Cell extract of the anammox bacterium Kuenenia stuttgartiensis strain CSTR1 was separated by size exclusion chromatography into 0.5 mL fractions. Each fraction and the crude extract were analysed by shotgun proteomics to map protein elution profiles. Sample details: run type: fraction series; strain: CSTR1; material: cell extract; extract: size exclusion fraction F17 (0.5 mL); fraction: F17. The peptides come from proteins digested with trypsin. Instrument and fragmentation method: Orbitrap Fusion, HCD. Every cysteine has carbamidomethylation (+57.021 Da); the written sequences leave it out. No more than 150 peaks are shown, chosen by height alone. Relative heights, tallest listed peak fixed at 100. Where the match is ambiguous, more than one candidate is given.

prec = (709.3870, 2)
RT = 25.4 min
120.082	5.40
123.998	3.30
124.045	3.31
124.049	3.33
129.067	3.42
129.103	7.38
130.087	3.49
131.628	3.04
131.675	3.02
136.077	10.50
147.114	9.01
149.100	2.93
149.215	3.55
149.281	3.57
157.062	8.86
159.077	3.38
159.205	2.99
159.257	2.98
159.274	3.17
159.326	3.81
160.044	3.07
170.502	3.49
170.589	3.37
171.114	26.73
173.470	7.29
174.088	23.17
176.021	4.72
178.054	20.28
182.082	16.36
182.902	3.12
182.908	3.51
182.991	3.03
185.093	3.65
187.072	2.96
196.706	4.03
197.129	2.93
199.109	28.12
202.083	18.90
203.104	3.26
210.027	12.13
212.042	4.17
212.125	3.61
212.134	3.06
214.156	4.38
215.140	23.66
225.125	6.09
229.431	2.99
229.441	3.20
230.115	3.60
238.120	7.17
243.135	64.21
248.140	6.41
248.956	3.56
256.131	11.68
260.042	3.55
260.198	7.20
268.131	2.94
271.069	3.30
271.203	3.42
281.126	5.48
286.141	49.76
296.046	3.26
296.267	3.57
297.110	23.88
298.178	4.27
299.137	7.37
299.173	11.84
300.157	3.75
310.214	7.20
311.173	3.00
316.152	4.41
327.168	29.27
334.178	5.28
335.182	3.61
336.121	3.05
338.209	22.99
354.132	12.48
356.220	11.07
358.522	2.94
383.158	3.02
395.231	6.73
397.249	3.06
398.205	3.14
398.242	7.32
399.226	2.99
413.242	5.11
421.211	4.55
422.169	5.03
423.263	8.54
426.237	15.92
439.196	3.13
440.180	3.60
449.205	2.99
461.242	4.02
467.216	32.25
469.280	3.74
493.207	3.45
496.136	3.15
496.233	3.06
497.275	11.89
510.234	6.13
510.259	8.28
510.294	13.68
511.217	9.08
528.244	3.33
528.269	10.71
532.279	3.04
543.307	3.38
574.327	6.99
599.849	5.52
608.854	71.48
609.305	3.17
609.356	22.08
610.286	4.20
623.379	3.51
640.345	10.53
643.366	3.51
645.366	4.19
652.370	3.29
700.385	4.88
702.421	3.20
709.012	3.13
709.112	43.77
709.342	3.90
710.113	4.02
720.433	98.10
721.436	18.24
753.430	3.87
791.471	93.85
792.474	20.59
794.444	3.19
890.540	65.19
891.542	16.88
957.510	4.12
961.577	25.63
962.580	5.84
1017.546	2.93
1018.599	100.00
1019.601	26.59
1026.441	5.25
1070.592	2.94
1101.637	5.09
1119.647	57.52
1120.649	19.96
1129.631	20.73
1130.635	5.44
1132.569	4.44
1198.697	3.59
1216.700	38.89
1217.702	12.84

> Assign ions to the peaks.
internal GA	129.067
y1-H2O	129.103
y1-NH3	130.087
imm Y	136.077
y1	147.114
internal TG	159.077
internal AV	171.114
a2	174.088
internal SP	185.093
internal PT	199.109
b2	202.083
internal TGA	230.115
internal PTG-H2O	238.120
internal PTG	256.131
y2	260.198
internal SPT-H2O	268.131
b3-H2O	281.126
internal SPT	286.141
internal PLS	298.178
b3	299.137
internal GAVA	299.173
internal PTGA	327.168
b4-NH3	383.158
y3	423.263
internal PTGAV	426.237
b5-H2O	439.196
b5-NH3	440.180
internal PLSY	461.242
internal PTGAVA	497.275
b6-H2O	510.234
y4	510.294
b6-NH3	511.217
b6	528.244
internal PLSYL	574.327
y12-H2O++	599.849
y12++	608.854
b7-H2O	609.305
y12++ iso1	609.356
b7-NH3	610.286
y5	623.379
y13-H2O++	643.366
y13++	652.370
parent-H2O++	700.385
y6-H2O	702.421
y6	720.433
y6 iso1	721.436
y7	791.471
y7 iso1	792.474
y8	890.540
y8 iso1	891.542
y9	961.577
y9 iso1	962.580
y10	1018.599
y10 iso1	1019.601
y11-H2O	1101.637
y11	1119.647
y11 iso1	1120.649
y12-H2O	1198.697
y12	1216.700
y12 iso1	1217.702

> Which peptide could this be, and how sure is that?
NSPTGAVAPLSYLK (confidence 99%)

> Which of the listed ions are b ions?
b2, b3 and b6.

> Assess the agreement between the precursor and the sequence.
Computed m/z 709.3879, giving -1.3 ppm error.